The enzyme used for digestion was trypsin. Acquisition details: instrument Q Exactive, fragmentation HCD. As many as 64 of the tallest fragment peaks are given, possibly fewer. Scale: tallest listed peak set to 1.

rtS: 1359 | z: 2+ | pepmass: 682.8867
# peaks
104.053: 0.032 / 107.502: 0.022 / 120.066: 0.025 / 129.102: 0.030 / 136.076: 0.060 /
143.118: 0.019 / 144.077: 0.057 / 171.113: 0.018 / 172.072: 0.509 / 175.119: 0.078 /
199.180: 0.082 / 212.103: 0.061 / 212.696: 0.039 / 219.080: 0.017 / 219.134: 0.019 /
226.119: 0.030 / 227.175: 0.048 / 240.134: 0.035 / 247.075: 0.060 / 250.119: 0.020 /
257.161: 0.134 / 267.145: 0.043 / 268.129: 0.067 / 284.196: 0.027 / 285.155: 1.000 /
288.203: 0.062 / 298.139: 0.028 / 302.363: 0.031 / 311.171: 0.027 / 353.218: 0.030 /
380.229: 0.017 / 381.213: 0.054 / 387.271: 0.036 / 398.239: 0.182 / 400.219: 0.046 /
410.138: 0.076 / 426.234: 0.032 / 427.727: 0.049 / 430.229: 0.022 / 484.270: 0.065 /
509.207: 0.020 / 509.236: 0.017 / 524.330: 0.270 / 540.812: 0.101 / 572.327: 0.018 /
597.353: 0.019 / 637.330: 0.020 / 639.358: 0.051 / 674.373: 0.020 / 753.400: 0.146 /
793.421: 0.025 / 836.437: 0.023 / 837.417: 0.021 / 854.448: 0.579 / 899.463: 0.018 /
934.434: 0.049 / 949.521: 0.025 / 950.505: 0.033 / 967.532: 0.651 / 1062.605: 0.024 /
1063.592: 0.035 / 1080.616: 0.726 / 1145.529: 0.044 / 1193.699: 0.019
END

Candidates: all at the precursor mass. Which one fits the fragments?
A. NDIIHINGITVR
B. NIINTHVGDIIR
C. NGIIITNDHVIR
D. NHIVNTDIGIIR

C - NGIIITNDHVIR. The b and y ions that match come to 1 for A, 2 for B, 17 for C and 2 for D.

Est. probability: 0.99
Assignments:
mz,ion
285.155,b3
1080.616,y9
967.532,y8
854.448,y7
172.072,b2
524.330,y4
398.239,b4
753.400,y6
257.161,a3
540.812,y9^2
199.180,II-CO internal
175.119,y1
268.129,b3-NH3
484.270,y8^2
288.203,y2
144.077,a2
381.213,b4-NH3
639.358,y5
427.727,y7^2
227.175,II internal
267.145,b3-H2O
387.271,y3
1063.592,y9-NH3
950.505,y8-NH3
284.196,GII internal
949.521,y8-H2O
1062.605,y9-H2O
836.437,y7-H2O
837.417,y7-NH3
674.373,prec-NH3^2
597.353,y10^2
1193.699,y10
143.118,GI-CO internal
171.113,GI internal
380.229,b4-H2O